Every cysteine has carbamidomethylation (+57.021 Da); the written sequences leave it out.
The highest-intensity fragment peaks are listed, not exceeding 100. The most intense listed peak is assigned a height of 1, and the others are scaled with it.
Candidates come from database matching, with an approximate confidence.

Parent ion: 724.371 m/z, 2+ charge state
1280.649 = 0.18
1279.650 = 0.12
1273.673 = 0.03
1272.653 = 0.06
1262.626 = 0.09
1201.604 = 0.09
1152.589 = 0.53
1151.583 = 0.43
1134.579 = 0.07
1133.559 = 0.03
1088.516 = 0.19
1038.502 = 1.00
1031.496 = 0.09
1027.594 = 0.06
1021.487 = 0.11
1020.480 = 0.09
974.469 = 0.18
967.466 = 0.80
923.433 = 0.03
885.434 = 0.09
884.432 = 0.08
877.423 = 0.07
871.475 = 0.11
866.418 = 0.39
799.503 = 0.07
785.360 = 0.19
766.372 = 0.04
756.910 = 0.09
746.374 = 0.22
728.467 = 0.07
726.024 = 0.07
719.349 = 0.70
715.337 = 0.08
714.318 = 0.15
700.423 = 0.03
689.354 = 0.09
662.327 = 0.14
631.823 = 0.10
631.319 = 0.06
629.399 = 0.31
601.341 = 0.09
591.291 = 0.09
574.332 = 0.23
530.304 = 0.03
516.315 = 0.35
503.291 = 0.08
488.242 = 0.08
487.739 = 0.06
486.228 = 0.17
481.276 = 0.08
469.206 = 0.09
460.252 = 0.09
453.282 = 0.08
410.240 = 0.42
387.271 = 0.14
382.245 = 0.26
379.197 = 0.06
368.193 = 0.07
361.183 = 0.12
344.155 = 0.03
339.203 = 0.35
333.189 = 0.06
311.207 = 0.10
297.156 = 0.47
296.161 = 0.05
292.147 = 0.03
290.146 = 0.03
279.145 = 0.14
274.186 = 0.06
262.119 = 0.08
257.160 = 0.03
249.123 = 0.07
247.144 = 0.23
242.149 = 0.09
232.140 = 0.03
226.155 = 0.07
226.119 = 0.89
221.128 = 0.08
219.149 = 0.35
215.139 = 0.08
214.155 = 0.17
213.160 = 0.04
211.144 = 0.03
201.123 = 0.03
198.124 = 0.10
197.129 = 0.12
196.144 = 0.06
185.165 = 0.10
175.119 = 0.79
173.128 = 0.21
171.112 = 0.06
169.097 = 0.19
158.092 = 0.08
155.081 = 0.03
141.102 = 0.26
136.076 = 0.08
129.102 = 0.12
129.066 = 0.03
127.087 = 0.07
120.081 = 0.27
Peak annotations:
- y10, 1038.502
- int PQ, 226.119
- y9, 967.466
- y1, 175.119
- y7, 719.349
- y11 13C, 1152.589
- b3, 297.156
- y11, 1151.583
- b4, 410.240
- y8, 866.418
- int PQI, 339.203
- F immonium, 120.081
- a4, 382.245
- a2, 141.102
- b2, 169.097
- y12 13C, 1280.649
- int QI-CO, 214.155
- y6, 662.327
- b3-H2O, 279.145
- y3, 361.183
- y12, 1279.650
- int PQ-CO, 198.124
- y4, 460.252
- int QI, 242.149
- y5, 591.291
- y12-NH3, 1262.626
- y1-NH3, 158.092
- int TF-CO, 221.128
- b5, 481.276
- a5, 453.282
- int TF, 249.123
- y12-H2O^2, 631.319
- int VA, 171.112
- y2, 290.146
- int GA, 129.066
- y3-NH3, 344.155
Top candidate: APQIATFGAMVADR
Confidence in the match: high, 99%
Other candidates: none found
Elemental formula: C63H102N18O19S; Monoisotopic mass: 1446.7289 Da; Share of listed intensity explained: 60%; Organism: Mycobacterium tuberculosis

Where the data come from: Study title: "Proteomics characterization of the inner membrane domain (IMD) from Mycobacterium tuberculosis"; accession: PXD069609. Sample species: Mycobacterium tuberculosis TBR27. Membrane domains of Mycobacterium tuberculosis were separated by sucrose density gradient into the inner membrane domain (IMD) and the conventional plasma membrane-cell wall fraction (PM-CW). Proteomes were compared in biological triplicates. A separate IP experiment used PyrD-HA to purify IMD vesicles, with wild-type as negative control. Protease: trypsin. Instrument | Q Exactive.